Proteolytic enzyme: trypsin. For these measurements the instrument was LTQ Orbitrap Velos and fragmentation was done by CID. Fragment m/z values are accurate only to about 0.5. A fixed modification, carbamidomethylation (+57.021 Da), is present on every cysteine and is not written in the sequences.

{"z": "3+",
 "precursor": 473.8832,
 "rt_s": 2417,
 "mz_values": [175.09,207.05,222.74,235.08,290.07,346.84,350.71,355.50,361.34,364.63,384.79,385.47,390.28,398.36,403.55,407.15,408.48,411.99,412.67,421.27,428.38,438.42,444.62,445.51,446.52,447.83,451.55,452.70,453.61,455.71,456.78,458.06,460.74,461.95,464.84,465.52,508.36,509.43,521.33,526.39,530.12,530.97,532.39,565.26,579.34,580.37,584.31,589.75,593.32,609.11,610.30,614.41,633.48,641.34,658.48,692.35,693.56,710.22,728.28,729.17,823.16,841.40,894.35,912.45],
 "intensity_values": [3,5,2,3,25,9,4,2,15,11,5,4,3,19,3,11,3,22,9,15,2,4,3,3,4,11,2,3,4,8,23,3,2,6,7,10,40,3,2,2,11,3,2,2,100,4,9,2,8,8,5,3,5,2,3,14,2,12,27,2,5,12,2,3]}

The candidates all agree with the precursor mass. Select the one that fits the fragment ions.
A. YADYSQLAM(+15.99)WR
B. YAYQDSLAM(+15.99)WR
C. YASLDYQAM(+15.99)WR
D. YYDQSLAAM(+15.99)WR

Choice B, YAYQDSLAM(+15.99)WR.

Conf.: almost certain, 99%
Peak annotations: 175.09 [y1]; 235.08 [b2]; 346.84 [y5^2]; 361.34 [y2]; 364.63 [b6^2]; 390.28 [y6^2]; 398.36 [b3]; 421.27 [b7^2]; 447.83 [y7^2 or b8-18^2]; 456.78 [b8^2]; 508.36 [y3]; 509.43 [y3+i]; 526.39 [b4]; 530.12 [b9^2]; 579.34 [y4]; 580.37 [y4+i]; 584.31 [y9-18^2]; 593.32 [y9^2]; 641.34 [b5]; 692.35 [y5]; 728.28 [b6]; 729.17 [b6+i]; 841.40 [b7]; 912.45 [b8]